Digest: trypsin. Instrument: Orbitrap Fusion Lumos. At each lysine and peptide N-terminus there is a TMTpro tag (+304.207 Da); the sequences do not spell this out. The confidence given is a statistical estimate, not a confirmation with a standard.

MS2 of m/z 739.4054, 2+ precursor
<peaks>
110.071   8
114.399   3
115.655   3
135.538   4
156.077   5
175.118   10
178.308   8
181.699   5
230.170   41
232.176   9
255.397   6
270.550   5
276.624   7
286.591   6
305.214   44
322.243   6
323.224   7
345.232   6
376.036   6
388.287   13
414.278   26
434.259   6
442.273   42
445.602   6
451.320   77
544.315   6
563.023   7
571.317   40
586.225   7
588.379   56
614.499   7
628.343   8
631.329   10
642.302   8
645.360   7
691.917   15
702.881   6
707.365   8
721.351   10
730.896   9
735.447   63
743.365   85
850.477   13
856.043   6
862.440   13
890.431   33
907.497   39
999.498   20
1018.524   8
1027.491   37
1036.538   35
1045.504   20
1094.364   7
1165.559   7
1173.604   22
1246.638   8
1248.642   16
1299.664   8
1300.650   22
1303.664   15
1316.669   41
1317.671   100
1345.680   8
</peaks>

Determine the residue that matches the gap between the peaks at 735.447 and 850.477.
The interval measures 115.030 and matches aspartate (D), residue mass 115.027.

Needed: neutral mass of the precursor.
Using (m/z − 1.00728) × 2, the mass is 1476.796 Da.

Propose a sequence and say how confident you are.
1. HEGDFHK (0.99)

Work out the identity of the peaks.
immonium H = 110.071, intact tag = 305.214, a1 = 414.278, b1 = 442.273, y1 = 451.320, b2 = 571.317, y2 = 588.379, b3 = 628.343, parent-17(2+) = 730.896, y3 = 735.447, b4 = 743.365, y4 = 850.477, a5 = 862.440, b5 = 890.431, y5 = 907.497, a6 = 999.498, y6-18 = 1018.524, b6 = 1027.491, y6 = 1036.538

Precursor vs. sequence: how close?
m/z (calc) = 739.4058; error = -0.5 ppm.

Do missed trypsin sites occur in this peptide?
Missed cleavages: none.